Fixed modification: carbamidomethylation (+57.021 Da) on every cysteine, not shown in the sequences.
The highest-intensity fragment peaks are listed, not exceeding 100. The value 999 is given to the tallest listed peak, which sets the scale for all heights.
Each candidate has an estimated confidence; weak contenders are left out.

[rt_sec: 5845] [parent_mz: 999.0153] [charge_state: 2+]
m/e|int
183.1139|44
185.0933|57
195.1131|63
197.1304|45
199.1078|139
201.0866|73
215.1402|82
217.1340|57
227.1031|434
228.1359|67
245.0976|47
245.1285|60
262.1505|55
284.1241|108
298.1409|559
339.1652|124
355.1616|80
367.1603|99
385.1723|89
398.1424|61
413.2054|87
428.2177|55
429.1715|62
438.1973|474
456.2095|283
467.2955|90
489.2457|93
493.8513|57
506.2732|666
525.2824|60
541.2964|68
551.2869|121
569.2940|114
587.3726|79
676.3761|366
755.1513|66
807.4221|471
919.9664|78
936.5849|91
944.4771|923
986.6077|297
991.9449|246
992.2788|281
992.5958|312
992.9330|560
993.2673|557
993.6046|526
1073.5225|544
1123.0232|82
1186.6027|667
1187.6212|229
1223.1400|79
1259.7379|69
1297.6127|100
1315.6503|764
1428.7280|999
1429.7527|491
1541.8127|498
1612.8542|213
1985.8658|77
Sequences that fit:
1. TGPEAILELEHMGLPFSR (99%)
Elemental formula: C89H141N23O27S
Monoisotopic mass: 1996.0088 Da
Matched intensity: 64%
Backbone bonds with an ion: 11 of 17
Observed mass: 1996.016 Da
Order not shown by the fragments: T1-E4, G13-L14, P15-F16, S17-R18
Assignments: 262.1505 (y2), 506.2732 (y4), 676.3761 (y6), 807.4221 (y7), 944.4771 (y8), 1073.5225 (y9), 1186.6027 (y10), 1315.6503 (y11), 1428.7280 (y12), 1541.8127 (y13), 1612.8542 (y14), 385.1723 (b4), 456.2095 (b5), 569.2940 (b6), 245.1285 (y2-NH3), 489.2457 (y4-NH3), 367.1603 (b4-H2O), 438.1973 (b5-H2O), 551.2869 (b6-H2O), 228.1359 (a3), 428.2177 (a5), 541.2964 (a6), 199.1078 (int PE-CO), 201.0866 (int EA), 227.1031 (int PE), 284.1241 (int GPE), 298.1409 (int PEA), 355.1616 (int GPEA)

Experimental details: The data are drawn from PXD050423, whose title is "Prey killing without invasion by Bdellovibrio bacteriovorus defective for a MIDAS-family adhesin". Proteomics of empty E. coli prey bdelloplasts left after predation by a Bdellovibrio bacteriovorus mutant lacking the MIDAS adhesin gene bd0875. The aim was to show that predator proteins secreted during failed invasion remain in the dead prey. A single enriched sample was analysed. Experimental condition: organism: Escherichia coli prey with Bdellovibrio bacteriovorus predator; strain: B. bacteriovorus HD100 Δbd0875 on E. coli S17-1; material: empty bdelloplasts enriched by Percoll gradient; genotype: predator deletion of bd0875 (MIDAS adhesin). enzyme=trypsin. How were the spectra acquired? On Q Exactive, using HCD.